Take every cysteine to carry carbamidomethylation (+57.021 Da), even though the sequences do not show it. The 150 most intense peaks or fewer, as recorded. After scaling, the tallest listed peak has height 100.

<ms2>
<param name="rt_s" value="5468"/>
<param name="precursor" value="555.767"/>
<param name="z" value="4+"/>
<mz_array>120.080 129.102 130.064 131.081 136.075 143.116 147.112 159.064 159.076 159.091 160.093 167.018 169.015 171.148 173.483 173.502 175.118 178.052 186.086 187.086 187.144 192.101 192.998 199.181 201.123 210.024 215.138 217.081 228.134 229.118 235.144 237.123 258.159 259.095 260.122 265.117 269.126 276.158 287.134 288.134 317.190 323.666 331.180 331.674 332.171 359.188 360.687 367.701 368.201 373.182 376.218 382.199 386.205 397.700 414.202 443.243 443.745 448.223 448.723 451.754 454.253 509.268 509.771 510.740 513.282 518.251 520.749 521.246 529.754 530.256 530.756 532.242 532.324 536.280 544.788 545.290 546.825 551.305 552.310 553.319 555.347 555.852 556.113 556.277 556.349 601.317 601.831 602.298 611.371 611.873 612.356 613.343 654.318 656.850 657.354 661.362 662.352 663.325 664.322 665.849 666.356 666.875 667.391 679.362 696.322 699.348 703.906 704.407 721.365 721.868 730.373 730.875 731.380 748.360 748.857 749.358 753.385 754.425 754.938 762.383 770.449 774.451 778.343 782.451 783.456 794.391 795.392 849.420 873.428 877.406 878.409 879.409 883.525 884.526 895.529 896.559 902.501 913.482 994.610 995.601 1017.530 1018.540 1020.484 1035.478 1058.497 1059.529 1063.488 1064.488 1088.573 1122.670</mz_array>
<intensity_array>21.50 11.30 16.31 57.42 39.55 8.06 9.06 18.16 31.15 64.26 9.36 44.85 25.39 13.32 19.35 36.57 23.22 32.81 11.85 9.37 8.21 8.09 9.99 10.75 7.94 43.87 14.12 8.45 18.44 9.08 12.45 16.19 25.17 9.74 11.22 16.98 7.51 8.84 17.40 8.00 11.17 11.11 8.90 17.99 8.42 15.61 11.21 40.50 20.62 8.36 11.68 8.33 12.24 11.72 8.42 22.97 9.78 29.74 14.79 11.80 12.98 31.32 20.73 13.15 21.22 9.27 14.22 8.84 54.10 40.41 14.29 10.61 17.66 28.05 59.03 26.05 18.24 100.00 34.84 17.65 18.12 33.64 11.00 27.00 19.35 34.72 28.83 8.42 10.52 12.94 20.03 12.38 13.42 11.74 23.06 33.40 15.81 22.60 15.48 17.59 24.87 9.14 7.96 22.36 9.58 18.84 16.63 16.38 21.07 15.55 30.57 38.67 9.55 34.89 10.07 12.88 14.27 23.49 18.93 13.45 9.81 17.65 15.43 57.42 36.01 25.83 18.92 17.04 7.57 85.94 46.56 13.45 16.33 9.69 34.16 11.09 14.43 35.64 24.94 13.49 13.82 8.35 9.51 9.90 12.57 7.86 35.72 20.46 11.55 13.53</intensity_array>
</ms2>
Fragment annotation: F immonium (120.080), Y immonium (136.075), W immonium (159.091), W immonium M+1 (160.093), y1 (175.118), y5 2+ (276.158), y3 (317.190), y6-NH3 2+ (331.674), int SRE (373.182), y7 2+ (397.700), y8 2+ (448.223), y8 2+ M+1 (448.723), y4 (454.253), y9-H2O 2+ (520.749), y9 2+ (529.754), y9 2+ M+1 (530.256), y9 2+ M+2 (530.756), b8 2+ (532.242), y5 (551.305), y5 M+1 (552.310), y6 (679.362), b6 (748.360), b6 M+1 (749.358), y7 (794.391), y7 M+1 (795.392), b7 (877.406), b7 M+1 (878.409), b7 M+2 (879.409), y9 (1058.497), b8 (1063.488), b8 M+1 (1064.488)
Best match: VSREEFEWVYTDQPHAAR
ID confidence: firm
Other possibilities: n/a
PTMs: none; Elemental formula: C99H142N28O31; Monoisotopic mass: 2219.0396 Da; Explained intensity: 29%; Cleavages seen: 11 of 17; Protein match: Sphingolipid delta(4)-desaturase DES1 (Degs1, O09005); Residues: 5-22; Organism: Mus musculus; Measured neutral mass: 2219.039 Da; Order not shown by the fragments: V1-F6

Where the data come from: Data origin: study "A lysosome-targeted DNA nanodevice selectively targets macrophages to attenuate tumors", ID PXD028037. This sample is of Mus musculus origin. Digestion protease: trypsin. For these measurements the instrument was Orbitrap Fusion Lumos and fragmentation was done by HCD.